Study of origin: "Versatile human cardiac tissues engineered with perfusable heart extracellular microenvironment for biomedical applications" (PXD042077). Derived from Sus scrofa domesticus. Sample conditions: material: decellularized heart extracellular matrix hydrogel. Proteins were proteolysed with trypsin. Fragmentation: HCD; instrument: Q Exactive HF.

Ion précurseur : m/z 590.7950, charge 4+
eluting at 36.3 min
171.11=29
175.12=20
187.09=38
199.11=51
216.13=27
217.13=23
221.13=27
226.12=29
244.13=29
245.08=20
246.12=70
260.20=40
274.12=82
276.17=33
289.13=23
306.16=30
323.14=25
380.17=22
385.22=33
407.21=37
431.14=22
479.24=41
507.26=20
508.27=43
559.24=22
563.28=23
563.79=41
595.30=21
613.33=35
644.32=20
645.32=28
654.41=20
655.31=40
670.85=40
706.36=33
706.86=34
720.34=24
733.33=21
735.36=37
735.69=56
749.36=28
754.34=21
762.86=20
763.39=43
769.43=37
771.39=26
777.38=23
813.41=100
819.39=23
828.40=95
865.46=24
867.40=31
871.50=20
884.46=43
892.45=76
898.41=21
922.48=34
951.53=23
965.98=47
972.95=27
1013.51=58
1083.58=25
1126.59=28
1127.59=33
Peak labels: 828.40 y14 2+, 274.12 internal SW, 892.45 y15 2+, 246.12 internal SW-CO, 1013.51 y8, 735.69 y18 3+ iso1, 965.98 y16 2+, 884.46 y7, 563.79 y9 2+, 260.20 y2, 655.31 b16 3+, 670.85 y11 2+, 735.36 y18 3+, 769.43 y6, 613.33 y10 2+, 706.86 y12 2+ iso1, 1127.59 y9 iso1, 276.17 internal FK, 706.36 y12 2+, 385.22 y6 2+, 226.12 b2-H2O, 244.13 b2, 1126.59 y9, 216.13 a2, 819.39 y14-H2O 2+, 431.14 internal DEAD, 595.30 y15 3+, 245.08 internal DE, 644.32 y16 3+, 507.26 y8 2+, 654.41 y5
Best candidate: [+57.0215]-VSWFKDEADVLEDDRTHIK
Probability correct: 80%